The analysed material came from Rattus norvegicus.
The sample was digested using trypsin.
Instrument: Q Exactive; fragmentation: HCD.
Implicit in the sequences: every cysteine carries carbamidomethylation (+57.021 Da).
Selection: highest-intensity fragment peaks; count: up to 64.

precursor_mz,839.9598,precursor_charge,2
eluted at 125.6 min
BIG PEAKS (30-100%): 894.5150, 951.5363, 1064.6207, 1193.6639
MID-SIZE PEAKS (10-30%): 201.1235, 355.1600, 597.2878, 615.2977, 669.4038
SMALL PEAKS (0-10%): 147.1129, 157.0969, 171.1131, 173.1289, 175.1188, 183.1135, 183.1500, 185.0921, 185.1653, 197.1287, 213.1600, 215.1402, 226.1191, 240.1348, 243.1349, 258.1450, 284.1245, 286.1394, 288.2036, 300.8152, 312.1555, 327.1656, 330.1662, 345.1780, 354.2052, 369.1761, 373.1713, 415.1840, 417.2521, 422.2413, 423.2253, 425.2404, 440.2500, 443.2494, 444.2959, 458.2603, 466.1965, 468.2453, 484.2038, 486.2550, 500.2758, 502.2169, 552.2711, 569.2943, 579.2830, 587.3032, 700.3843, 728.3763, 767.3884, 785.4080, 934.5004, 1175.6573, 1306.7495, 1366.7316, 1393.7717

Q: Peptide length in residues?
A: 16 residues.

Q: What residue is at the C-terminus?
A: R, arginine.

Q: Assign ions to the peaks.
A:
157.10	int GV
171.11	int GI
173.13	int IS-CO
175.12	y1
183.11	int IS-H2O
185.17	int VL-CO
201.12	int IS
213.16	int VL
215.14	int LE-CO
226.12	int PQ
243.13	int LE
258.15	a3
286.14	b3
288.20	y2
312.16	int SLE-H2O
330.17	int SLE
345.18	a4
355.16	b4-H2O
373.17	b4
443.25	int ISLE
444.30	y4
458.26	a5
468.25	b5-H2O
486.26	b5
587.30	a6
597.29	b6-H2O
615.30	b6
669.40	y6
700.38	a7
728.38	b7
767.39	b8-H2O
785.41	b8
894.52	y8
951.54	y9
1064.62	y10
1175.66	y11-H2O
1193.66	y11
1306.75	y12
1393.77	y13

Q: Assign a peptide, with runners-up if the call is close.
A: N(+0.98)GISLELGPQPQGVLR - secure

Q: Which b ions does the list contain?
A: b3, b4, b5, b6, b7 and b8.